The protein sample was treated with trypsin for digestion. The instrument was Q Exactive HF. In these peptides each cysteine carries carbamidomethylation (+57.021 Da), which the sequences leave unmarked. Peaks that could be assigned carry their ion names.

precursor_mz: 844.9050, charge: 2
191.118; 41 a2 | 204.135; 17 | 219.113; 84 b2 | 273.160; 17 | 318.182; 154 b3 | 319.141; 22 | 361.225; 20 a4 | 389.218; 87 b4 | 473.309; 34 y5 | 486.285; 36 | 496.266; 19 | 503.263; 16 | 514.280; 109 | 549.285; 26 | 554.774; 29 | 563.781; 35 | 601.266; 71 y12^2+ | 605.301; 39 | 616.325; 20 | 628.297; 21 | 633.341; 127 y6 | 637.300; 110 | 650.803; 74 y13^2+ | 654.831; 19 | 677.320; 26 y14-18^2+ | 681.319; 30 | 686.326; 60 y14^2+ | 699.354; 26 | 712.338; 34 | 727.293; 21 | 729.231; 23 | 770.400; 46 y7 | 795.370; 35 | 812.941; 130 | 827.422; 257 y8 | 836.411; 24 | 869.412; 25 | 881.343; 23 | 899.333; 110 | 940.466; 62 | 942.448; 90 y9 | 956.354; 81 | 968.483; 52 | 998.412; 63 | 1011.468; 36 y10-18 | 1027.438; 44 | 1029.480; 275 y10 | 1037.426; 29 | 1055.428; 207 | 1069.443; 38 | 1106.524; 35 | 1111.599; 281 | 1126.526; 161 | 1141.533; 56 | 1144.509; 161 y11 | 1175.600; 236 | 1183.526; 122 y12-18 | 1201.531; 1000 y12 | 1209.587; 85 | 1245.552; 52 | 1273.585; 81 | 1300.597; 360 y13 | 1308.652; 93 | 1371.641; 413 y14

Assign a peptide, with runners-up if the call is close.
AFVAVGDSN[+0.9840]GHCGLGVK
Match confidence: very high, 99%
Lower-ranked matches: nothing close

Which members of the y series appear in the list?
y5, y6, y7, y8, y9, y10, y11, y12, y13 and y14.

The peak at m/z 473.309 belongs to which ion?
m/z 473.309, ion y5, the last 5 residues (GLGVK), charge 1+.

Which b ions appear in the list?
b2, b3 and b4.